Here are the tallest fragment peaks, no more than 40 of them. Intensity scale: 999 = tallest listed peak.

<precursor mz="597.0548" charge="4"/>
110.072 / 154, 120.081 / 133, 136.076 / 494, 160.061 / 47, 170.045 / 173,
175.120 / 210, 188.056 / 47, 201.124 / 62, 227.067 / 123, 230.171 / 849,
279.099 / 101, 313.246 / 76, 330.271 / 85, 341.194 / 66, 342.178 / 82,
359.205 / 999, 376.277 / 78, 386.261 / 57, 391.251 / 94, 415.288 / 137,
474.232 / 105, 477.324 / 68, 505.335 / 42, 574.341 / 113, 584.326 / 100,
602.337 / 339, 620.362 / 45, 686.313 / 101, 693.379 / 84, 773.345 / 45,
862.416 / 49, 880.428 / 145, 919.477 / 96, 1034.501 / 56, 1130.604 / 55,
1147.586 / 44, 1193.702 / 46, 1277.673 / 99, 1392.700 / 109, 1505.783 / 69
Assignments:
- 120.081: F immonium
- 136.076: Y immonium
- 175.120: y1
- 230.171: cleaved tag
- 279.099: int. YD
- 341.194: y3-H2O
- 342.178: y3-NH3
- 359.205: y3
- 474.232: y4
- 505.335: int. FK(tmt)
- 574.341: a3
- 584.326: b3-H2O
- 602.337: b3
- 620.362: int. DFK(tmt)
- 686.313: y6
- 773.345: y7
- 862.416: b5-H2O
- 880.428: b5
- 1130.604: y8
- 1277.673: y9
- 1392.700: y10
- 1505.783: y11
Suggested sequence: (tmt)-SGK(succ)YDLDFK(tmt)SPDDPSR
P(correct): 85%
Chemical formula: C99[13C]8H163N23[15N]2O36 | Monoisotopic mass: 2384.1902 Da | Matched intensity: 74% | Bonds covered: 10 of 15 | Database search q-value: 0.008 | Protein match: Alpha-enolase (ENO1, P06733) | Location: 254-269

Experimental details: The sample material stems from Homo sapiens. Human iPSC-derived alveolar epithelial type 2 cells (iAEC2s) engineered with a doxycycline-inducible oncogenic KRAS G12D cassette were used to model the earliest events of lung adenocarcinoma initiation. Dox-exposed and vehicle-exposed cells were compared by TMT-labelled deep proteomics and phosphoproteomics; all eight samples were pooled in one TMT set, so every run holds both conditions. Digestion enzyme: trypsin. Note that the instrument was Q Exactive HF-X. Where isotope peaks gave a fragment's charge, it was converted to its singly charged m/z.